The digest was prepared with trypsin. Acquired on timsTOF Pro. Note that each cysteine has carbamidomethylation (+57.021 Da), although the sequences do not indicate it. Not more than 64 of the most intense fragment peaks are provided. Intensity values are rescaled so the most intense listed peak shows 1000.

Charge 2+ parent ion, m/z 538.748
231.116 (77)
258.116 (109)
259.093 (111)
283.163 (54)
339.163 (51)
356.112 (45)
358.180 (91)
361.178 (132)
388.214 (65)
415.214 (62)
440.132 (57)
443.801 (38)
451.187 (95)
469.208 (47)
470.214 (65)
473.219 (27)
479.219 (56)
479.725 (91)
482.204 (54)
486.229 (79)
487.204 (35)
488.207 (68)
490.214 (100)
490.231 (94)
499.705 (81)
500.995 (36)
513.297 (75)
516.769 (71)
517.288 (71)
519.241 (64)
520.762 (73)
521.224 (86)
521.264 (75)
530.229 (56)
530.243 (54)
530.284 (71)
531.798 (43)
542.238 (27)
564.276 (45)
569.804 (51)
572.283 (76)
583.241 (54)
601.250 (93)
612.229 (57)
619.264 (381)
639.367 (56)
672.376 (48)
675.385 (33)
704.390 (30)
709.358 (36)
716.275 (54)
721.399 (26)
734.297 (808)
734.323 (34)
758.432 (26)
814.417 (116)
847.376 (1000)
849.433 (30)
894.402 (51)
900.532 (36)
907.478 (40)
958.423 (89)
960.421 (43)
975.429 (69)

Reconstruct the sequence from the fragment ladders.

Charge 2+ and m/z 538.748 put the neutral mass of the precursor at 1075.481 Da.

The y series goes from the C-terminus, and its starting value is water plus a proton (19.018):
y? 361.178: +342.160 = a gap, not read here
y? 490.231: +129.053 = E
y? 619.264: +129.033 = E
y? 734.297: +115.033 = D
y? 847.376: +113.079 = L/I
y? 975.429: +128.053 = Q
Beyond the last y ion, up to the whole peptide (MH+): 101.06 = T

Combined: TQLDEE[342.160]. These steps give only the mass of each gap. Mass does not tell L from I, so L stands for either.

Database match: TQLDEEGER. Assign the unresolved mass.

- GER: calculated 342.165, observed 342.160
Total: 1075.478 Da calculated, 1075.481 Da from the precursor.

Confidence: 99%
Peak identities: 259.093 int(EE), 361.178 y3, 479.219 y8-H2O 2+, 487.204 int(LDEE), 490.231 y4, 530.229 precursor-NH3 2+, 601.250 y5-H2O, 619.264 y5, 716.275 y6-H2O, 734.297 y6, 847.376 y7, 958.423 y8-NH3, 975.429 y8